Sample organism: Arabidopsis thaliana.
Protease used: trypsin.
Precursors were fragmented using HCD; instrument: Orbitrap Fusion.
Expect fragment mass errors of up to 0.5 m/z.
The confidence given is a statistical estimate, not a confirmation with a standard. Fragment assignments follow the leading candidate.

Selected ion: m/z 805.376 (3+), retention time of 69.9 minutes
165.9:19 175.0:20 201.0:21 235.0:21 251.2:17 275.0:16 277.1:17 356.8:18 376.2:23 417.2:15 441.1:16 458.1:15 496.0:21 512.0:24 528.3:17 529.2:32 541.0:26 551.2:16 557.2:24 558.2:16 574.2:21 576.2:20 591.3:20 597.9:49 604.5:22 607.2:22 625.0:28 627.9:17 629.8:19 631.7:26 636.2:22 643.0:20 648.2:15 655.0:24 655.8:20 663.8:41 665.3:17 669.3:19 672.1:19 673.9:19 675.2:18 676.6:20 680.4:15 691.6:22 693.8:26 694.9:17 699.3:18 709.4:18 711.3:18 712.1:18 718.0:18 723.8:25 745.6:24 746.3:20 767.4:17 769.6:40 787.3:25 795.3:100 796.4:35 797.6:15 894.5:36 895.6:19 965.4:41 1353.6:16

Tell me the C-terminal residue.
Arginine, symbol R.

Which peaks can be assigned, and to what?
175.0: y1 | 201.0: a2 | 376.2: b3 | 496.0: y4 | 591.3: b6 or y11-H2O²⁺ | 607.2: y5-H2O | 625.0: y5 | 787.3: b8 | 795.3: y7 | 796.4: y7 isotope | 894.5: y8 | 965.4: y9 | 1353.6: y13

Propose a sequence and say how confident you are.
{"DLM[Oxidation]AGSPVC[Carbamidomethyl]NGPSFAVGLESAYR": "99%"}

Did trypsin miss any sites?
None present.

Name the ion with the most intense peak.
The peak at m/z 795.3 is the ion y7, which here means the last 7 residues (GLESAYR), charge 1+.